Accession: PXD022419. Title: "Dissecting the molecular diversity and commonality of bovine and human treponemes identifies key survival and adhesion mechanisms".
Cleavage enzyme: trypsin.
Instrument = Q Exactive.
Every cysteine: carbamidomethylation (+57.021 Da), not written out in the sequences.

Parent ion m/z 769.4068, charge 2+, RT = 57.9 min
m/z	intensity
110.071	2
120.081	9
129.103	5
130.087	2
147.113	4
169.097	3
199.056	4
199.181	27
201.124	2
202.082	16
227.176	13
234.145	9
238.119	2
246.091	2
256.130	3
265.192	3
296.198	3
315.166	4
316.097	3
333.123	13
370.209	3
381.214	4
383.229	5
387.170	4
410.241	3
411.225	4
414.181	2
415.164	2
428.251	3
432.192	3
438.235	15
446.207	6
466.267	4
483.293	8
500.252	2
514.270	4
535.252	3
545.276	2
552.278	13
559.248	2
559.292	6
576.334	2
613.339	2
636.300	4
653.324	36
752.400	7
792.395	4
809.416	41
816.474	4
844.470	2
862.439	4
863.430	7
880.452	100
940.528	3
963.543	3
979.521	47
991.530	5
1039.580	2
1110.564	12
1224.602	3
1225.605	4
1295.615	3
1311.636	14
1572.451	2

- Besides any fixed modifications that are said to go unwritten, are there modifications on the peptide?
  The answer is no.

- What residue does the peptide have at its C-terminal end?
  It is lysine (K).

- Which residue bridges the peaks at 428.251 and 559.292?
  A difference of 131.041 is observed; it matches methionine (M), residue mass 131.040.

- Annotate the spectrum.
  y1 at 147.113, y2 at 234.145, y3 at 381.214, y4 at 438.235, y5 at 552.278, y6 at 653.324, y7 at 752.400, y8 at 809.416, y9 at 880.452, y10 at 979.521, y11 at 1110.564, y12 at 1224.602, y13 at 1311.636, b2 at 227.176, b4 at 428.251, b5 at 559.292, y1-H2O at 129.103, y1-NH3 at 130.087, y5-NH3 at 535.252, y6-NH3 at 636.300, y8-NH3 at 792.395, y9-H2O at 862.439, y9-NH3 at 863.430, b3-H2O at 296.198, b4-H2O at 410.241, b4-NH3 at 411.225, a2 at 199.181, internal LS at 201.124, internal SN at 202.082, internal NM at 246.091, internal LSN at 315.166, internal SNM at 333.123, internal SNMV at 432.192, internal LSNM at 446.207, F immonium at 120.081, y12+i at 1225.605

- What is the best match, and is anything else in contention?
  LLSNMVAGVTNGFSK
ID confidence: 0.99